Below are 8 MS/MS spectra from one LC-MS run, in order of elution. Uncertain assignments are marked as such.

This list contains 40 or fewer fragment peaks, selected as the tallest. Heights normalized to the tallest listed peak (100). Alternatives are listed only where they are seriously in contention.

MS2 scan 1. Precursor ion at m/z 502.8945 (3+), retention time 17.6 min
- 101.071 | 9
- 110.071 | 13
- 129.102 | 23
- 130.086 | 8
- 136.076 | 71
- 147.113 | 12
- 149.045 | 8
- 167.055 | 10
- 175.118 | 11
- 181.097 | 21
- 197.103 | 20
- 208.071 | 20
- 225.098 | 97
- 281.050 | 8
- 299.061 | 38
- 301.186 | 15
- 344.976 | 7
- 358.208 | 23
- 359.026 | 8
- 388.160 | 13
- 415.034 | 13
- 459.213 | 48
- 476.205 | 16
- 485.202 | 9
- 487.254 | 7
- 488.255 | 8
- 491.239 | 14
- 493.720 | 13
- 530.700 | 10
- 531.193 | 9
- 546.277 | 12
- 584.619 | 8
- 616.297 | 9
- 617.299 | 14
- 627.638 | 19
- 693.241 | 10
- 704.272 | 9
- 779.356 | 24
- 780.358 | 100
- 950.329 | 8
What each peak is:
- 175.118: y1
- 491.239: y4
- 225.098: b2-H2O
- 101.071: imm(Q)
Likeliest peptide: NQERGESSQGMQR
Reliability: tentative
Observed mass: 1505.662 Da
Probably co-isolated: SHYEEGPGK/2 at m/z 502.23, with y1 147.113, y3 301.186, y4 358.208, b3 388.160, y5 487.254, y6 616.297, y7 779.356

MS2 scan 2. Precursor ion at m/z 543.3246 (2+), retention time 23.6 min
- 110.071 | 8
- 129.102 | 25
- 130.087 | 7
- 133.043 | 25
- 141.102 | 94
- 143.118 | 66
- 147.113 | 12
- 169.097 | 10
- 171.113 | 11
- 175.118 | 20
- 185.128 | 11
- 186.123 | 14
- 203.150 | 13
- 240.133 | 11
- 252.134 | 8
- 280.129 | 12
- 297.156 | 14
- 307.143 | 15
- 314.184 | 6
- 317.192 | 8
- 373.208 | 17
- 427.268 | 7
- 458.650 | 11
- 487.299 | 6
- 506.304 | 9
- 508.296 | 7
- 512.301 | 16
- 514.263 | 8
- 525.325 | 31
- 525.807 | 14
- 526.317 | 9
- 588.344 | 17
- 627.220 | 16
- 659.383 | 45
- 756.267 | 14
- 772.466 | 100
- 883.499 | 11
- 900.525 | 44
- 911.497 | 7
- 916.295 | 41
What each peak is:
- 175.118: y1
- 317.192: y3
- 487.299: y5
- 772.466: y8
- 314.184: b3
- 297.156: b3-NH3
Likeliest peptide: QGKTALAVAAR
Reliability: good
Modified residues: none
Share of listed intensity explained: 19%
Cleavages seen: 4 of 10
Observed mass: 1084.635 Da
Residues the ladder does not order: Q1-K3, T4-L6, A7-V8

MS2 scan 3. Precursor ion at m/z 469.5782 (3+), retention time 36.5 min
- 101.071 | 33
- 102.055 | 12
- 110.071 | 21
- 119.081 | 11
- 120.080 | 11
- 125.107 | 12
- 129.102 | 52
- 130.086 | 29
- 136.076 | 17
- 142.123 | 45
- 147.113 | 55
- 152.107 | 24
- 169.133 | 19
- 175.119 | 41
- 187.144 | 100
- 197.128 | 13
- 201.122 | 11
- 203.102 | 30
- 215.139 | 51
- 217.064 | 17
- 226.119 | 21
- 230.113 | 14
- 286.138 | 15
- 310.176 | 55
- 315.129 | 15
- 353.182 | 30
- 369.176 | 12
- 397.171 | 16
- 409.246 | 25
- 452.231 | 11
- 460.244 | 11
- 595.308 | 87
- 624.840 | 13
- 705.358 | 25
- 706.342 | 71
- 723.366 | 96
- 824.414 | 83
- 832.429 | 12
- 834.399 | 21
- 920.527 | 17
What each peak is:
- 147.113: y1
- 920.527: y8
- 129.102: y1-H2O
- 130.086: y1-NH3
- 101.071: imm(Q)
- 110.071: imm(H)
Likeliest peptide: M[+15.9949]NPQPQHIAQVK
Reliability: tentative
Observed mass: 1405.713 Da

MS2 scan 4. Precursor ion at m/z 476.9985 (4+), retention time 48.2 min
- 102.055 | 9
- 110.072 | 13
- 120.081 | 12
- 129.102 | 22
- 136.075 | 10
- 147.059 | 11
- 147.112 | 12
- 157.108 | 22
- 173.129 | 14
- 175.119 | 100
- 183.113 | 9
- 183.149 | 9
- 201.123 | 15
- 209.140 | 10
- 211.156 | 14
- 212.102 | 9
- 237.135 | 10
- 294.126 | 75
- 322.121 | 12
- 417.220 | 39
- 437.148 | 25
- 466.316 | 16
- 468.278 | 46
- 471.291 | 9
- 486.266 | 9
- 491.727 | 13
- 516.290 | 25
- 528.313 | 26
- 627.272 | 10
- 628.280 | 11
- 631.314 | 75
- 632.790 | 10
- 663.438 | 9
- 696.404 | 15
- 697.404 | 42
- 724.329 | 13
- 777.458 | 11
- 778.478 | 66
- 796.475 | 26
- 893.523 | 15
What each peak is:
- 147.112: y1
- 471.291: y4
- 528.313: y5
- 237.135: b2
- 724.329: b6
- 632.790: b11 2+
- 129.102: y1-H2O
- 209.140: a2
- 102.055: imm(E)
- 110.072: imm(H)
Likeliest peptide: HVTEQEKPEEGLGPNIK
Reliability: good
Modified residues: none
Share of listed intensity explained: 15%
Cleavages seen: 6 of 16
From protein: Dolichyl-diphosphooligosaccharide--protein glycosyltransferase subunit STT3B (Stt3b, Q3TDQ1)
Observed mass: 1903.965 Da
Residues the ladder does not order: H1-V2, T3-E6, K7-G11, P14-I16
Probably co-isolated: RVPIPVDR/2 at m/z 476.29, with y1 175.119, b4 466.316, y4 486.266, y6 696.404, b7 777.458

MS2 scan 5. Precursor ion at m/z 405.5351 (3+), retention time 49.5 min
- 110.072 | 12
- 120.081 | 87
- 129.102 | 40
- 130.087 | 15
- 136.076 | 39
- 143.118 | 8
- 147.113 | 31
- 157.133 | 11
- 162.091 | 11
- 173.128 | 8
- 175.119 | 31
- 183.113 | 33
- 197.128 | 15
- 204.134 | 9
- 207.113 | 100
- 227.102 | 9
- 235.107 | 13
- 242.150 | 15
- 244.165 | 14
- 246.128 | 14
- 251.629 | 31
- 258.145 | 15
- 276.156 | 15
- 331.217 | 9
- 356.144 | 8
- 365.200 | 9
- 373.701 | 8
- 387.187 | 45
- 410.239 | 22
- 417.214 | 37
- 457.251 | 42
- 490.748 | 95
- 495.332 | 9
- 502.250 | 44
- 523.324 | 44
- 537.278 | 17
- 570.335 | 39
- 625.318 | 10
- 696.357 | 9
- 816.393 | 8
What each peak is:
- 175.119: y1
- 331.217: y2
- 373.701: y6 2+
- 417.214: y7 2+
- 490.748: y8 2+
- 235.107: b2
- 816.393: y7-NH3
- 207.113: a2
- 120.081: imm(F)
Likeliest peptide: SFFSGTQERR
Reliability: firm
Modified residues: none
Share of listed intensity explained: 38%
Cleavages seen: 5 of 9
From protein: Integrin alpha-1 (Itga1, Q3V3R4)
Observed mass: 1213.583 Da
Residues the ladder does not order: S1-F2, G5-E8

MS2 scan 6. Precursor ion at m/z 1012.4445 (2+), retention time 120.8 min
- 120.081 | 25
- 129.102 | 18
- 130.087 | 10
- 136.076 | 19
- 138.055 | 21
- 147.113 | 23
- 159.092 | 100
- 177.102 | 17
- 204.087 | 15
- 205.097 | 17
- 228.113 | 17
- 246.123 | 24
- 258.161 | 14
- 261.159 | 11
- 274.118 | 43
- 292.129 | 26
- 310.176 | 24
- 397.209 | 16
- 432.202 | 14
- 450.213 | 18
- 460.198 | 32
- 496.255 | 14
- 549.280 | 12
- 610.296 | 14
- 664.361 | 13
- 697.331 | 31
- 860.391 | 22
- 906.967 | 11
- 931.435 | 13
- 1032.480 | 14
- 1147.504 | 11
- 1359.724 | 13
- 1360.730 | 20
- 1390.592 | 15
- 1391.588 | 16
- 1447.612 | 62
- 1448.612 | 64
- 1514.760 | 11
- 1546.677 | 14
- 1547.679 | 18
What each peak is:
- 147.113: y1
- 310.176: y2
- 496.255: y3
- 610.296: y4
- 697.331: y5
- 860.391: y6
- 931.435: y7
- 1032.480: y8
- 1147.504: y9
- 1390.592: y12
- 1447.612: y13
- 1546.677: y14
- 205.097: b2
- 292.129: b3
- 129.102: y1-H2O
- 130.087: y1-NH3
- 274.118: b3-H2O
- 460.198: b4-H2O
- 177.102: a2
- 120.081: imm(F)
- 136.076: imm(Y)
- 159.092: imm(W)
- 1391.588: y12 13C
- 1448.612: y13 13C
- 1547.679: y14 13C
Likeliest peptide: GFSWVGGGEDTAYSNWYK
Reliability: firm
Modified residues: none
Share of listed intensity explained: 74%
Cleavages seen: 14 of 17
From protein: Complement component C1q receptor (Cd93, O89103)
Observed mass: 2022.874 Da
Residues the ladder does not order: G1-F2, G7-E9

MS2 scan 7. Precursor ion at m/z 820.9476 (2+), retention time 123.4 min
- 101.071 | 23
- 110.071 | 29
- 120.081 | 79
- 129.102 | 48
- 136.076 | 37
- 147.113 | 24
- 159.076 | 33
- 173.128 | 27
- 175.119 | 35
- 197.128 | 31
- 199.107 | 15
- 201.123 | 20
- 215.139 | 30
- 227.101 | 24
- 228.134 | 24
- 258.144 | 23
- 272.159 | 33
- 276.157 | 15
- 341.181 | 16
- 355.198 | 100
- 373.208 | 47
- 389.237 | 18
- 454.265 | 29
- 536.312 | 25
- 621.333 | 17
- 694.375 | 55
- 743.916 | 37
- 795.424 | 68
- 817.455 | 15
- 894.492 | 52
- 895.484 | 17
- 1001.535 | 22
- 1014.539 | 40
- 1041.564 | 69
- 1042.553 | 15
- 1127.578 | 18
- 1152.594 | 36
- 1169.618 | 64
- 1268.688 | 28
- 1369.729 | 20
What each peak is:
- 147.113: y1
- 276.157: y2
- 389.237: y3
- 536.312: y4
- 694.375: y6
- 795.424: y7
- 894.492: y8
- 1041.564: y9
- 1169.618: y10
- 1268.688: y11
- 1369.729: y12
- 159.076: b2
- 272.159: b3
- 373.208: b4
- 129.102: y1-H2O
- 258.144: y2-H2O
- 1152.594: y10-NH3
- 355.198: b4-H2O
- 454.265: b5-H2O
- 173.128: int TV-CO
- 197.128: int LT-H2O
- 201.123: int TV
- 215.139: int LT
- 228.134: int VQ
- 101.071: imm(Q)
- 120.081: imm(F)
Likeliest peptide: SALTVQFVTGTFIEK
Reliability: firm
Modified residues: none
Share of listed intensity explained: 75%
Cleavages seen: 12 of 14
Observed mass: 1639.881 Da
Residues the ladder does not order: S1-A2, G10-T11

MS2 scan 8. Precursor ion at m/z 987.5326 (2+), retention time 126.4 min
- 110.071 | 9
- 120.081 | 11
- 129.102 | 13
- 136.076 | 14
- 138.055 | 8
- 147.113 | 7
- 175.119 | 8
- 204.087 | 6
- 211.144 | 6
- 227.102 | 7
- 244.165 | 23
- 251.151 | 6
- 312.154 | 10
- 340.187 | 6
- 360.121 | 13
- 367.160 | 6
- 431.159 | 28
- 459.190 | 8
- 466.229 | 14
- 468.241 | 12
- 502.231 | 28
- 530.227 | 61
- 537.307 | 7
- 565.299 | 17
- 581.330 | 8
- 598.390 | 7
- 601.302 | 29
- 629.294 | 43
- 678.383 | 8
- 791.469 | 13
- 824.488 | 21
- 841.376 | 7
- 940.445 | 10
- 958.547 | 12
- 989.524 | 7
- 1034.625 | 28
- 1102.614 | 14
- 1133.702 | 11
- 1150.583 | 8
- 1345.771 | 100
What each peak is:
- 147.113: y1
- 244.165: y2
- 598.390: y5
- 824.488: y7
- 1034.625: y9
- 1133.702: y10
- 1345.771: y12
- 312.154: b3
- 459.190: b4
- 530.227: b5
- 629.294: b6
- 841.376: b8
- 940.445: b9
- 1150.583: b11
- 129.102: y1-H2O
- 466.229: b5-CH4SO
- 565.299: b6-CH4SO
- 502.231: a5
- 601.302: a6
- 211.144: int PL
- 227.102: int PE
- 340.187: int LPE
- 360.121: int PDM[+15.9949]
- 431.159: int PDM[+15.9949]A
- 581.330: int PELQL
- 678.383: int PLPELQ
Likeliest peptide: VPDM[+15.9949]AVPDVPLPELQLPK
Reliability: firm
Modified residues: oxidation on M4
Share of listed intensity explained: 80%
Cleavages seen: 10 of 17
From protein: Periaxin (Prx, O55103)
Observed mass: 1973.051 Da
Residues the ladder does not order: V1-D3, P7-D8, P10-L11, P12-E13, L14-L16

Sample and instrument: Derived from Mus musculus. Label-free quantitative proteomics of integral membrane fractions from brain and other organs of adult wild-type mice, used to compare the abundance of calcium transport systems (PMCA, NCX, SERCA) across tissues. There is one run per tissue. Sample details: genotype: wild type; material: lung; extract: integral membrane fraction (carbonate-extracted); time: adult. Peptides were produced with trypsin as the protease.